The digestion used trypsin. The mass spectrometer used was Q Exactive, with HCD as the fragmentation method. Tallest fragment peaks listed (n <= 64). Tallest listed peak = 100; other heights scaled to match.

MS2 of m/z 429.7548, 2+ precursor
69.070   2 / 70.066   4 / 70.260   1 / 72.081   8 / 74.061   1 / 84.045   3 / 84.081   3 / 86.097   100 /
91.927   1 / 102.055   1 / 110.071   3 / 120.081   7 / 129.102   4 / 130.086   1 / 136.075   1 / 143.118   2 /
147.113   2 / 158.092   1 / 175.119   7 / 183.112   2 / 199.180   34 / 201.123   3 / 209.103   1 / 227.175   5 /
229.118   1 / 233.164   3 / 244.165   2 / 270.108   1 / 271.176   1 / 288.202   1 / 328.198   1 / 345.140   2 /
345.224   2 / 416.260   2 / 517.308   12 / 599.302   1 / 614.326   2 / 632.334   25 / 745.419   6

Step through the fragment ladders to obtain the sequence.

The precursor ion (m/z 429.7548, charge 2+) has a neutral mass of 857.495 Da.

Stepping through the y ions from the C-terminus, beginning from water plus a proton (19.018):
y1 175.119: +156.101 = R
y2 288.202: +113.083 = L/I
y3 345.224: +57.022 = G
y4 416.260: +71.036 = A
y5 517.308: +101.048 = T
y6 632.334: +115.026 = D
y7 745.419: +113.085 = L/I
Last y -> MH+ (whole peptide): 113.08 = L/I

The matched peptide reads IIDTAGIR and has a calculated mass of 857.497 Da. The steps do not tell L from I, so the letters chosen there are not shown by the ladders.

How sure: 85%
Other contenders: LIDTAGLR (15%)
Peak identities for the first candidate:
74.061	imm T
86.097	imm L/I
158.092	y(1)-NH3
175.119	y(1)
199.180	a(2)
201.123	internal-ID-CO
227.175	b(2)
229.118	internal-ID
271.176	y(2)-NH3
288.202	y(2)
328.198	y(3)-NH3
345.140	internal-DTAG
345.224	y(3)
416.260	y(4)
517.308	y(5)
614.326	y(6)-H2O
632.334	y(6)
745.419	y(7)